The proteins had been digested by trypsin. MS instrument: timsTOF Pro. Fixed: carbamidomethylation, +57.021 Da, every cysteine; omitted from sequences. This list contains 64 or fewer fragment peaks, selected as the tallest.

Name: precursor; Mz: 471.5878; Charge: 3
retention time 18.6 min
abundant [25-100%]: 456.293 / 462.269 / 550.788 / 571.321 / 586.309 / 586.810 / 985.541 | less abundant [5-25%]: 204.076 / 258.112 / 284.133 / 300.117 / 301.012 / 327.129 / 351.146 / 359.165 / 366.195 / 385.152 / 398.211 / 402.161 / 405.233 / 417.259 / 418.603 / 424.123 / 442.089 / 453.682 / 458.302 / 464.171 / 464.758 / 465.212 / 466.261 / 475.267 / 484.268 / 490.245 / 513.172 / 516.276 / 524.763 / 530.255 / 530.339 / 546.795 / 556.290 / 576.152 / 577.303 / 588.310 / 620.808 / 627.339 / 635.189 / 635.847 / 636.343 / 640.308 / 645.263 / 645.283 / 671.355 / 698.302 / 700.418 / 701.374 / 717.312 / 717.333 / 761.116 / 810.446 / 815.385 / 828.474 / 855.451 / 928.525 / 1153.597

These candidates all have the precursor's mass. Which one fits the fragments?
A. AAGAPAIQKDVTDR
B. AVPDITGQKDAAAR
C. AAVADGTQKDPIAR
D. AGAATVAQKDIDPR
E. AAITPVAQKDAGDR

C, i.e. AAVADGTQKDPIAR. b and y ions matched in the spectrum: 2 for A, 1 for B, 9 for C, 1 for D and 2 for E.

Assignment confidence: confident
Peak identities: 402.161 (internal DGTQ), 405.233 (y7-H2O^2), 456.293 (y4), 464.758 (y8^2), 484.268 (y9-H2O^2), 550.788 (y10^2), 571.321 (y5), 577.303 (y11-H2O^2), 586.309 (y11^2), 586.810 (y11^2+i), 627.339 (y12-NH3^2), 635.847 (y12^2), 636.343 (y12^2+i), 671.355 (y13^2), 810.446 (y7-NH3), 928.525 (y8), 985.541 (y9), 1153.597 (y11-H2O)